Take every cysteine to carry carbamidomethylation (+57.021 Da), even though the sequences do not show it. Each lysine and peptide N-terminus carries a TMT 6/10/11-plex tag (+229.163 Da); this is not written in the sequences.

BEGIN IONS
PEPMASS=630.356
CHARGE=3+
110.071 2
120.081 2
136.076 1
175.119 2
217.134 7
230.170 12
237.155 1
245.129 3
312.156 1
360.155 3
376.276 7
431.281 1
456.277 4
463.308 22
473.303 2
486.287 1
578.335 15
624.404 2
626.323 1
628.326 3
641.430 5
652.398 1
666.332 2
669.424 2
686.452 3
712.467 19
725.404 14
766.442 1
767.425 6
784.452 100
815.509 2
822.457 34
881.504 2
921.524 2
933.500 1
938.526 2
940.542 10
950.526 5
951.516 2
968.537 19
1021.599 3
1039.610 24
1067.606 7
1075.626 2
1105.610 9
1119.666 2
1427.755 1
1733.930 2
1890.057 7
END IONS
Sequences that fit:
- SRPVDPSVPFDSK (prob. 99%)
Calculated mass: 1888.0460 Da
Protein: NADPH:adrenodoxin oxidoreductase, mitochondrial (FDXR, P22570)
Residues: 364-376
Taxon: Homo sapiens
Measured neutral mass: 1888.046 Da
Order not fixed by the main ion series: S1-R2, P3-V4
Fragment annotation:
- 120.081: immonium F
- 217.134: internal PF-CO
- 230.170: cleaved tag
- 237.155: b2^2
- 245.129: internal PF
- 312.156: internal PVD
- 360.155: internal PFD
- 376.276: y1
- 456.277: b2-NH3
- 463.308: y2
- 473.303: b2
- 578.335: y3
- 641.430: a4
- 652.398: b4-NH3
- 669.424: b4
- 725.404: y4
- 766.442: b5-H2O
- 767.425: b5-NH3
- 784.452: b5
- 822.457: y5
- 881.504: b6
- 921.524: y6
- 940.542: a7
- 950.526: b7-H2O
- 951.516: b7-NH3
- 968.537: b7
- 1039.610: a8
- 1067.606: b8
- 1105.610: y8

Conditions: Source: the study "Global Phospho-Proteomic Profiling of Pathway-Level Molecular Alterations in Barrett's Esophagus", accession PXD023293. Taxon: Homo sapiens. The sample: material: esophageal biopsy; multiplexed: Barrett's esophagus, paired adjacent normal and non-Barrett's control biopsies. Protease for the digest: trypsin. The instrument was Q Exactive HF-X. These are deconvoluted peaks, so an ion of higher charge, the precursor included, can appear at its 1+ m/z.